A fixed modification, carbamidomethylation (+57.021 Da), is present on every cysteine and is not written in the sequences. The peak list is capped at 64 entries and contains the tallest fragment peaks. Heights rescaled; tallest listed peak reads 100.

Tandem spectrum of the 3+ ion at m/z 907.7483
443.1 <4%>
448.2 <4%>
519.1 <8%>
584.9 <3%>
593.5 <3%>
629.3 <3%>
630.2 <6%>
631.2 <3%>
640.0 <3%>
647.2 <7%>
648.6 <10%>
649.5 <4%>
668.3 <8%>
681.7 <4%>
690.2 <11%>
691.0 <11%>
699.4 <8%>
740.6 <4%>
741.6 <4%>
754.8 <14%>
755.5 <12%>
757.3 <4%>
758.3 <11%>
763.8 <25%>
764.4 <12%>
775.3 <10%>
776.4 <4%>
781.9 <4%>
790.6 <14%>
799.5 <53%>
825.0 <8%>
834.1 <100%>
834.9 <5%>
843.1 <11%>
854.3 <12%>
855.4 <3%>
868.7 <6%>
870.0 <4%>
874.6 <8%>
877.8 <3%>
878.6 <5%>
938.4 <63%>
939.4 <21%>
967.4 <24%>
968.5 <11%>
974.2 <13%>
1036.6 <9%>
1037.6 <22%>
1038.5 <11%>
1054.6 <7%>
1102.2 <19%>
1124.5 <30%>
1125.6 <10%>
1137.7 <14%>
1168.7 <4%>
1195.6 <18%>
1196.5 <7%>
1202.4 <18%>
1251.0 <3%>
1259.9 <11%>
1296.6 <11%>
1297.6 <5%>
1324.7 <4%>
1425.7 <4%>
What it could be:
#1 [-17.0265]-QHGHPQWLSGGQTEASVYQQAEDGK (99%)
Elemental formula: C117H169N35O41 | Precursor error: +0.6 ppm | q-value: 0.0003
Ions assigned:
m/z 834.1: b16-H2O^2+ or y16^2+
m/z 938.4: y8
m/z 799.5: b15^2+
m/z 1124.5: y10
m/z 763.8: b14^2+
m/z 967.4: b8
m/z 1037.6: y9
m/z 939.4: y8 isotope
m/z 1102.2: b20^2+
m/z 1195.6: y11
m/z 1202.4: b22^2+
m/z 790.6: b15-H2O^2+
m/z 1137.7: b21^2+
m/z 974.2: b18^2+
m/z 854.3: b7
m/z 1259.9: b23^2+
m/z 690.2: b13-H2O^2+
m/z 758.3: y7-NH3
m/z 968.5: b8 isotope
m/z 1038.5: y9 isotope
m/z 1296.6: b12
m/z 843.1: b16^2+
m/z 775.3: y7
m/z 1125.6: y10 isotope
m/z 648.6: b12^2+
m/z 668.3: b6
m/z 699.4: b13^2+
m/z 1196.5: y11 isotope
m/z 1054.6: b9
m/z 647.2: y6
m/z 630.2: y6-NH3
m/z 1297.6: b12 isotope
m/z 1324.7: y12
m/z 1168.7: b11
m/z 443.1: b4
m/z 757.3: y7-H2O
m/z 448.2: y4
m/z 1425.7: y13
m/z 776.4: y7 isotope
m/z 877.8: y17^2+
m/z 629.3: y6-H2O
m/z 631.2: y6-NH3 isotope
m/z 855.4: b7 isotope
m/z 584.9: b11^2+

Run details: In terms of species, the sample is from Rattus norvegicus. Affinity purification from solubilized rat brain membranes; SDS-PAGE, silver stain, lanes cut in two, in-gel trypsin digestion; nano-LC C18 reversed phase, Orbitrap Elite, positive ESI, CID top-10 data-dependent acquisition. Sample details: material: brain membranes; extract: affinity purified protein complexes, in-gel tryptic digest. Digest: trypsin. Run on LTQ Orbitrap Elite. Low-resolution MS/MS; allow 0.5 m/z on fragment masses.